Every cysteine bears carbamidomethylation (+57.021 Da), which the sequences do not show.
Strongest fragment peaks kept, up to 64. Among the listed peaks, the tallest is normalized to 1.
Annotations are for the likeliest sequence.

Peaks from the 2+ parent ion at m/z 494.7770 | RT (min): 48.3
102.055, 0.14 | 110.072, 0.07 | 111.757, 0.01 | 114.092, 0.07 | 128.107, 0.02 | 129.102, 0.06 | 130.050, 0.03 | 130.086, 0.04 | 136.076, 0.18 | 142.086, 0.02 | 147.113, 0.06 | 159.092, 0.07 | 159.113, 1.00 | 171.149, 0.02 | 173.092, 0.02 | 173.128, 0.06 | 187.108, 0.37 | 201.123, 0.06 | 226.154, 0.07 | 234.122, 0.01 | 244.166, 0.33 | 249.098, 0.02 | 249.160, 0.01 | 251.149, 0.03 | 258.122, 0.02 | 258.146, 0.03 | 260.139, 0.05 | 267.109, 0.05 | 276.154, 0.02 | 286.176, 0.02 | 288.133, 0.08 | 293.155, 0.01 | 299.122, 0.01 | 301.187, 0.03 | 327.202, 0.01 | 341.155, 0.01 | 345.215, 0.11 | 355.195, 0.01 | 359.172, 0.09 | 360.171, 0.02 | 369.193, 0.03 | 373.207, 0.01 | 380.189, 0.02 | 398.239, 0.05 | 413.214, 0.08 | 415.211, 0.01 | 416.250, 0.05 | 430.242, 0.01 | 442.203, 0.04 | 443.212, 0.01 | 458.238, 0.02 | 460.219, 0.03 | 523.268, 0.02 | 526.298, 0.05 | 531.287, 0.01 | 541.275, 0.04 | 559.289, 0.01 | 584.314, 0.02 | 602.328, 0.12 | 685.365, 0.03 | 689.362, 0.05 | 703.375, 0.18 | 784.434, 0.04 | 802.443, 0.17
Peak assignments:
147.113 → y1
244.166 → y2
345.215 → y3
416.250 → y4
602.328 → y5
703.375 → y6
802.443 → y7
187.108 → b2
286.176 → b3
129.102 → y1-H2O
130.086 → y1-NH3
226.154 → y2-H2O
327.202 → y3-H2O
398.239 → y4-H2O
584.314 → y5-H2O
293.155 → y5-NH3^2
685.365 → y6-H2O
784.434 → y7-H2O
159.113 → a2
173.092 → internal AT
173.128 → internal VT-CO
201.123 → internal VT
258.122 → internal WA
260.139 → internal TW-CO
288.133 → internal TW
359.172 → internal TWA
458.238 → internal VTWA
460.219 → internal TWAT
159.092 → imm W
Sequence: SVVTWATPK
Confidence: 99%
Calculated monoisotopic mass: 987.5389 Da; Share of listed intensity explained: 73%; Bond coverage: 7 of 8; Protein: Receptor-like cytoplasmic kinase 1 (CARK1, Q9LUT0); Cleavage: one end was not made by the enzyme; Order not shown by the fragments: S1-V2

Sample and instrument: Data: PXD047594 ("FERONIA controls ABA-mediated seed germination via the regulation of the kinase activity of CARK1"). Material from Arabidopsis thaliana was analysed. The protease used was trypsin. Instrument: Q Exactive HF (fragmentation by HCD).